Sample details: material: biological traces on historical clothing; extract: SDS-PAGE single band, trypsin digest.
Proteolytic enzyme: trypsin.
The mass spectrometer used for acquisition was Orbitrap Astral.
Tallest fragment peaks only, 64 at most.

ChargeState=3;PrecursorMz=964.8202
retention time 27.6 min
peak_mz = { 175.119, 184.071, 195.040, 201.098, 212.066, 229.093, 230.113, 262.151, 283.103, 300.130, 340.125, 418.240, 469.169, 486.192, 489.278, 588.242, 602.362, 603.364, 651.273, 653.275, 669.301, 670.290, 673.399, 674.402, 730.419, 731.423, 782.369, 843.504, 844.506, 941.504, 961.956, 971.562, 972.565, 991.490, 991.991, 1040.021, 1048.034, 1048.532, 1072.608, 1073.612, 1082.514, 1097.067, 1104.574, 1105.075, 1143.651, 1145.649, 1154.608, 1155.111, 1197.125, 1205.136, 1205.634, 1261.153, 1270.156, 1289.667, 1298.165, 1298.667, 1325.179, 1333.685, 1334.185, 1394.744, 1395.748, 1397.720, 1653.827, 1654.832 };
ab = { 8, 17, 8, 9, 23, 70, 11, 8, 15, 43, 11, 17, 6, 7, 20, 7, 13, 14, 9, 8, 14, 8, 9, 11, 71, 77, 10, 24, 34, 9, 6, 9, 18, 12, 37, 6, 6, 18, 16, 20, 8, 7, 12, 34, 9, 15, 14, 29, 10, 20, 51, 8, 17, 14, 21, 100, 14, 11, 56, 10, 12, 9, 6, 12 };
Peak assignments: 175.12 -> y1; 201.10 -> a2; 212.07 -> b2-17; 229.09 -> b2; 262.15 -> y2; 283.10 -> b3-17; 300.13 -> b3; 340.13 -> b4-17; 418.24 -> y4; 469.17 -> b5-17; 486.19 -> b5; 489.28 -> y5; 602.36 -> y6; 673.40 -> y7; 730.42 -> y8; 782.37 -> b8-17; 843.50 -> y9; 971.56 -> y10; 1072.61 -> y11; 1073.61 -> y11 13C; 1143.65 -> y12
Top hit: NNAGETVLLGRN(+0.98)GSDYSATQIGALAGVSR (strong, 95%)
Modified residues: deamidation on N12; Formula: C120H198N38O45; Theoretical neutral mass: 2891.4373 Da; Intensity explained: 34%; Precursor neutral mass: 2891.439 Da; Order not shown by the fragments: G4-E5, T6-S17, G26-V27